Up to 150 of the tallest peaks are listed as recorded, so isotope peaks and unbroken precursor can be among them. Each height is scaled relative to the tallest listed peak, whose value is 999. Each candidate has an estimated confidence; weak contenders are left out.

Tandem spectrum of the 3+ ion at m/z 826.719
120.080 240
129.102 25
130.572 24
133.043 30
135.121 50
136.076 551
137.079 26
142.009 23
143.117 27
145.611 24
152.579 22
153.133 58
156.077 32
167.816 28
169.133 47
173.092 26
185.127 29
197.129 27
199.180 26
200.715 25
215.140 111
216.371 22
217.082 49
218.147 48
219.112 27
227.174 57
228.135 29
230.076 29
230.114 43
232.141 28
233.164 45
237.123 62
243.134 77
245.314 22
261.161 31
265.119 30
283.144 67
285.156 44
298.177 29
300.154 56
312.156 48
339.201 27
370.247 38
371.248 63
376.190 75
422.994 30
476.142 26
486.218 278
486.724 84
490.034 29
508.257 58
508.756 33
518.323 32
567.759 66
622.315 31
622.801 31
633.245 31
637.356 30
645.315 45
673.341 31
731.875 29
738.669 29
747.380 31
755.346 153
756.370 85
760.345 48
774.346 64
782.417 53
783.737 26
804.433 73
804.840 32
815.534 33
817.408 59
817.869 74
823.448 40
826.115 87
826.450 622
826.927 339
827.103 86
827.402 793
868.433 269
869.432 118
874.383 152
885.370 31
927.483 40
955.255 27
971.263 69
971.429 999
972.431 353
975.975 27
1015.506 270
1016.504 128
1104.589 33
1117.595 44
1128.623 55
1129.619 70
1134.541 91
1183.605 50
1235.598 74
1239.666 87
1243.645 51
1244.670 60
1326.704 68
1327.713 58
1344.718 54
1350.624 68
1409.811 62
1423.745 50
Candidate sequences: {"DNFHGLAIFLDTYPNDETTER[+10.0083]": "99%"}
Molecular formula: C103[13C]6H158N24[15N]4O38; Theoretical neutral mass: 2477.1375 Da; Share of listed intensity explained: 50%; Bonds covered: 12 of 20; Protein: Vesicular integral-membrane protein VIP36 (LMAN2, Q12907); Location: 152-172; Species: Homo sapiens; Measured neutral mass: 2477.135 Da
Ion assignments: 120.080 imm F; 136.076 imm Y; 137.079 imm Y 13C; 185.127 y1; 217.082 DT internal; 230.076 b2; 233.164 IF-CO internal; 237.123 TY-CO internal; 261.161 IF internal; 265.119 TY internal; 376.190 FLD internal; 486.218 y8++; 486.724 y8++ 13C; 508.257 b9++; 508.756 b9++ 13C; 567.759 y9++; 622.315 b11++; 645.315 y5; 755.346 b7; 760.345 y6; 868.433 b8; 869.432 b8 13C; 874.383 y7; 971.429 y8; 972.431 y8 13C; 1015.506 b9; 1016.504 b9 13C; 1128.623 b10; 1129.619 b10 13C; 1134.541 y9; 1243.645 b11; 1326.704 b12-H2O; 1327.713 b12-H2O 13C; 1344.718 b12; 1350.624 y11

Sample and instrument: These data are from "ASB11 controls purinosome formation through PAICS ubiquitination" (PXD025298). The biological material was derived from Homo sapiens. Sample conditions: material: kidney cells; treatment: proteasome inhibitor MG132; dose: 1 mM; time: 16 hours; medium: SILAC DMEM with 10% dialyzed fetal bovine serum; extract: K-ε-GG ubiquitin remnant peptide enrichment; method: SILAC (heavy Arg10/Lys6 vs light), Orbitrap Elite; silac mix: ASB11 overexpression (heavy) vs empty vector (light). The sample was digested using trypsin. MS2 fragmentation method: HCD.